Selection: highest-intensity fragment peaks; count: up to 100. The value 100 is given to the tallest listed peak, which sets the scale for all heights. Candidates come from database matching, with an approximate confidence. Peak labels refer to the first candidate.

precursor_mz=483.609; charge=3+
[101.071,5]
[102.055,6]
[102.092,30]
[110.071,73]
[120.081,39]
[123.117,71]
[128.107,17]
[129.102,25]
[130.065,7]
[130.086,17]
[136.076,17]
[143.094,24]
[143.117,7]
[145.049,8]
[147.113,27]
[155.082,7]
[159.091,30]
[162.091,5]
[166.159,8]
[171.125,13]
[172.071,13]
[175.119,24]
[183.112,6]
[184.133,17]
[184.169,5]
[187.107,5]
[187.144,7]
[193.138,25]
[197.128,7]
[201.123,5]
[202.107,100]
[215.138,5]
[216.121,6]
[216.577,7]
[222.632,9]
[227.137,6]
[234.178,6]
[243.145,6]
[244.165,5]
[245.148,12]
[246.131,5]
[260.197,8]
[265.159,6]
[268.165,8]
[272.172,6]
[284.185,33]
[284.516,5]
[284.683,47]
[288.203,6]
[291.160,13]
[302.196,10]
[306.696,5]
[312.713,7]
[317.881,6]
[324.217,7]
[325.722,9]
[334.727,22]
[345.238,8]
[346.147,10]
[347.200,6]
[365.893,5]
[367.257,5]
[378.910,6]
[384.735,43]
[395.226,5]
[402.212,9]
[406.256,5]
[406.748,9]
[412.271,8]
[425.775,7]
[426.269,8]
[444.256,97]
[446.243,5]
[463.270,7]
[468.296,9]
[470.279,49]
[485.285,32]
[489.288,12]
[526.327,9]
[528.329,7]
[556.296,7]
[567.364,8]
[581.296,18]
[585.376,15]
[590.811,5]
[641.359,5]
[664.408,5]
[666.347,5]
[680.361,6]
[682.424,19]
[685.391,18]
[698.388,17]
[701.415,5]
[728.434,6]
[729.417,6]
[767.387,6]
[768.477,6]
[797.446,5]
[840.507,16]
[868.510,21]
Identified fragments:
175.119,y1 +R
347.200,y3 +TA
444.256,y4 +P
222.632,y4(2+)
291.160,y5(2+) +H
767.387,y6 +W
468.296,b4
682.424,b6 +IT
868.510,b7 +W
664.408,b6-H2O
171.125,a1
840.507,a7
110.071,immonium H
159.091,immonium W
Proposed peptides:
1. [Acetyl]-RVGIITWHPTAR | possible, 60%

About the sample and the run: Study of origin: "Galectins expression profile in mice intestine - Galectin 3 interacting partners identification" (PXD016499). Source organism: Mus musculus. Experimental condition: strain: C57BL/6; material: jejunum enterocytes. The peptides result from digestion with trypsin. The method of fragmentation was HCD.